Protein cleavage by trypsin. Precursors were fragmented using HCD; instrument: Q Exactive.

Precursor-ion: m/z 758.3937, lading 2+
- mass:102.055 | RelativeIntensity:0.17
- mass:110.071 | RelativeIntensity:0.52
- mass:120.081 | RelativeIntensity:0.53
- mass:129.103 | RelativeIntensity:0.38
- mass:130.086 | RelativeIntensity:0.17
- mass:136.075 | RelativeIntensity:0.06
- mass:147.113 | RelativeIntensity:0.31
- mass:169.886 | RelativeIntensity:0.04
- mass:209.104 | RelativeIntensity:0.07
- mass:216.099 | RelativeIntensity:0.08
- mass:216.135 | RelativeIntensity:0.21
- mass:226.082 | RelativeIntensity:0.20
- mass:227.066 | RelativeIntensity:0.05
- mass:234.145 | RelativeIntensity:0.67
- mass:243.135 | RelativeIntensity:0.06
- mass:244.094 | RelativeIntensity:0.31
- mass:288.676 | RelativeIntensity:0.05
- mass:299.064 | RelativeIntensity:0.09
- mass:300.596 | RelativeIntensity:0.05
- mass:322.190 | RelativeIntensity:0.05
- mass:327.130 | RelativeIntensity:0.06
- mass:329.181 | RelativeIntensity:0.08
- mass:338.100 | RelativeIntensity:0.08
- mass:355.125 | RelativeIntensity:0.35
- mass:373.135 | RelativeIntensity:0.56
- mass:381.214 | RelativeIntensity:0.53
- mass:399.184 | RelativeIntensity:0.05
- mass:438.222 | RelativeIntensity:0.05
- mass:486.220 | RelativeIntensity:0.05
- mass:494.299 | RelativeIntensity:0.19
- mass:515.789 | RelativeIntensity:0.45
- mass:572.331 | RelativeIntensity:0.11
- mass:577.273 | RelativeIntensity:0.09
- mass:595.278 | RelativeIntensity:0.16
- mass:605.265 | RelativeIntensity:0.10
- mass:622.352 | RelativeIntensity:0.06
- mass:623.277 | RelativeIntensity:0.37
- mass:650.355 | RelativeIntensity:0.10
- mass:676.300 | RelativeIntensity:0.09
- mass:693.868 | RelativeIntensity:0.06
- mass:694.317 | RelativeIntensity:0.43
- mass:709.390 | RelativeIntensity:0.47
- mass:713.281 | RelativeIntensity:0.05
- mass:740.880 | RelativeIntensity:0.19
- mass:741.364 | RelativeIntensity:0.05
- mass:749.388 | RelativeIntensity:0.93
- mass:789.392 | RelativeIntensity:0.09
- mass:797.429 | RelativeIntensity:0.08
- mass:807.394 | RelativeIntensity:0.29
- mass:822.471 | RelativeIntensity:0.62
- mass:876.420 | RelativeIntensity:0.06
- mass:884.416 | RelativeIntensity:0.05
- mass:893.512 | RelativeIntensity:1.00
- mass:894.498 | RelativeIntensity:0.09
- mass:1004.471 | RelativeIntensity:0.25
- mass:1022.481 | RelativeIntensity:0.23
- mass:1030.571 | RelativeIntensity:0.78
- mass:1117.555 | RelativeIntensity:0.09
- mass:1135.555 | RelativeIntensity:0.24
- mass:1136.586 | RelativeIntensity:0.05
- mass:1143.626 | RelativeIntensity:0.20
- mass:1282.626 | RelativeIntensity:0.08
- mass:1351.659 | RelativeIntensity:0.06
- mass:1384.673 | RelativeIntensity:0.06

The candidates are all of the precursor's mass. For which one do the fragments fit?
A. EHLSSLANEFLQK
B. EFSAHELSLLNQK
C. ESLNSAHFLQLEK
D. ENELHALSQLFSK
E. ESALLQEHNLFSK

Candidate D: ENELHALSQLFSK. The b and y ion matches total 3 for A, 2 for B, 3 for C, 19 for D and 9 for E.

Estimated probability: 0.99
Marked peaks:
* 102.055 = a1+
* 110.071 = imm H
* 120.081 = imm F
* 129.103 = y1-H2O+
* 130.086 = y1-NH3+
* 147.113 = y1+
* 209.104 = int. HA
* 216.099 = a2+
* 216.135 = y2-H2O+
* 226.082 = b2-H2O+
* 227.066 = b2-NH3+
* 234.145 = y2+
* 243.135 = int. EL
* 244.094 = b2+
* 322.190 = int. LHA
* 329.181 = int. LSQ
* 355.125 = b3-H2O+
* 373.135 = b3+
* 381.214 = y3+
* 486.220 = b4+
* 494.299 = y4+
* 515.789 = y9++
* 572.331 = y10++
* 605.265 = b5-H2O+
* 622.352 = y5+
* 623.277 = b5+
* 676.300 = b6-H2O+
* 693.868 = y12++
* 694.317 = b6+
* 709.390 = y6+
* 749.388 = precursor-H2O++
* 789.392 = b7-H2O+
* 807.394 = b7+
* 822.471 = y7+
* 876.420 = b8-H2O+
* 893.512 = y8+
* 1004.471 = b9-H2O+
* 1022.481 = b9+
* 1030.571 = y9+
* 1117.555 = b10-H2O+
* 1351.659 = b12-H2O+